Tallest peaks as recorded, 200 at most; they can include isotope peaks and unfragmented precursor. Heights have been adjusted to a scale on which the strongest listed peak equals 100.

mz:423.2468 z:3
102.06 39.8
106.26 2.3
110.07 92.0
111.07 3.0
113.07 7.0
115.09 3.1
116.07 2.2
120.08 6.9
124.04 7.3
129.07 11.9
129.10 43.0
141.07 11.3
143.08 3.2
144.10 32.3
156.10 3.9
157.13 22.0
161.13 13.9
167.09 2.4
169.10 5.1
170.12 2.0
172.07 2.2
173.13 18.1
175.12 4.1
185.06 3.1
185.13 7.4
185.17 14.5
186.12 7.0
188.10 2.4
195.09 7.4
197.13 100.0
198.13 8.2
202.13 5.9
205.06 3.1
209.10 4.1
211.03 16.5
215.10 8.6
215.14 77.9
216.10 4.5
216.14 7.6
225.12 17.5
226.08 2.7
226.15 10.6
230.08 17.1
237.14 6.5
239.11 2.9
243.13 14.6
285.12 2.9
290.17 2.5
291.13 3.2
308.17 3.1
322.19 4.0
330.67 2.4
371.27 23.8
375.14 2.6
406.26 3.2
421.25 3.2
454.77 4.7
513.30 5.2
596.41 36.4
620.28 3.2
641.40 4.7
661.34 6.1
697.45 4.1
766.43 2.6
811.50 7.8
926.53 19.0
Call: no confident match

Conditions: The specimen is from Bacillus subtilis subsp. subtilis str. 168. The sample: strain: 168. The proteins were cleaved with trypsin. Instrument for these spectra: Q Exactive.